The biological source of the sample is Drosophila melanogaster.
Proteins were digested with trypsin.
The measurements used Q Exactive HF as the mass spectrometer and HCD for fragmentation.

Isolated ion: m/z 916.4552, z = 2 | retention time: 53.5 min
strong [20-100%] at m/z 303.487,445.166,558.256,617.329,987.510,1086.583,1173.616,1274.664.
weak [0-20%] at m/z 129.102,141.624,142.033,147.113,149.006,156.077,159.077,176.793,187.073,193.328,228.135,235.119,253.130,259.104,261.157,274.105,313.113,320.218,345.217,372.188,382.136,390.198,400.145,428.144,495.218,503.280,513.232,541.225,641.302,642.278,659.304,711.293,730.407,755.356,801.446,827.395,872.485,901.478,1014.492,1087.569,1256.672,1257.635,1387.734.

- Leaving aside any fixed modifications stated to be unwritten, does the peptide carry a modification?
  No modifications to list.

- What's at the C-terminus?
  Lysine, K.

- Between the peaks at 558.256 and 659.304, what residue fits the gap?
  gap=101.048; residue=threonine (T); residue mass=101.048

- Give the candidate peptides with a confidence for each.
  {"DASGNITSVDAALNLENK": "99%"}

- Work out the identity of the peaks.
  147.113 (y1), 261.157 (y2), 390.198 (y3), 503.280 (y4), 617.329 (y5), 730.407 (y6), 801.446 (y7), 872.485 (y8), 987.510 (y9), 1086.583 (y10), 1173.616 (y11), 1274.664 (y12), 1387.734 (y13), 187.073 (b2), 274.105 (b3), 445.166 (b5), 558.256 (b6), 659.304 (b7), 129.102 (y1-H2O), 372.188 (y3-H2O), 1256.672 (y12-H2O), 1257.635 (y12-NH3), 313.113 (b4-H2O), 428.144 (b5-NH3), 541.225 (b6-NH3), 642.278 (b7-NH3), 827.395 (b9-H2O), 159.077 (a2), 228.135 (NI internal), 259.104 (SGN internal)

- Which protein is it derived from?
  Bifunctional glutamate/proline--tRNA ligase (GluProRS, P28668), residues 588 to 605.

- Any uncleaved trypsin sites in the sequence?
  None were missed.

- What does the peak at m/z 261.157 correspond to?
  The peak at m/z 261.157 comes from y2, that is, the last 2 residues (NK), charge 1+.